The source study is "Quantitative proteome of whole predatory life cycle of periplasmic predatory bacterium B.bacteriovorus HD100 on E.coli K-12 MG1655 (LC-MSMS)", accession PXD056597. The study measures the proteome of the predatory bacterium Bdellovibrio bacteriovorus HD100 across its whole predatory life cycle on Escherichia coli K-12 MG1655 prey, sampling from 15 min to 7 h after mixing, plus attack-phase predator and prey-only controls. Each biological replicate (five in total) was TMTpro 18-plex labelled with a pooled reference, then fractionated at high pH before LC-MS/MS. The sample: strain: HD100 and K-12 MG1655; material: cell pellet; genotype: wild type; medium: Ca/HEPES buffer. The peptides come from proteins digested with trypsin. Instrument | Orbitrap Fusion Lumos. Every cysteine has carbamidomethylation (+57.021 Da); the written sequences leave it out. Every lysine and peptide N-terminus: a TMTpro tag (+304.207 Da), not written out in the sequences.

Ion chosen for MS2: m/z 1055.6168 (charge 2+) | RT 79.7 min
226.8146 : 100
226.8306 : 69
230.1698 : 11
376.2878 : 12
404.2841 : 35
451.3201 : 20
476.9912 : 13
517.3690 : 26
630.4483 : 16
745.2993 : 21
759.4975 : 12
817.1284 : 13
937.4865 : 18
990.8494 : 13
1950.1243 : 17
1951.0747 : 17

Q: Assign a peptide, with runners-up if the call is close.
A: VIIETSLLNQEDK - 99%

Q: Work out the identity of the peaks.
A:
ion	m/z
a1	376.2878
b1	404.2841
y1	451.3201
b2	517.3690
b3	630.4483
b4	759.4975
y5	937.4865

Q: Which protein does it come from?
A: Deoxyribose-phosphate aldolase (deoC, Q6MGR8), residues 123 to 135.

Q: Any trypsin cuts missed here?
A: Zero missed sites.

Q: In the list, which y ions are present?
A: y1 and y5.

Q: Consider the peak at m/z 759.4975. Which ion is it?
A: m/z 759.4975 = b4; the first 4 residues (VIIE), charge 1+.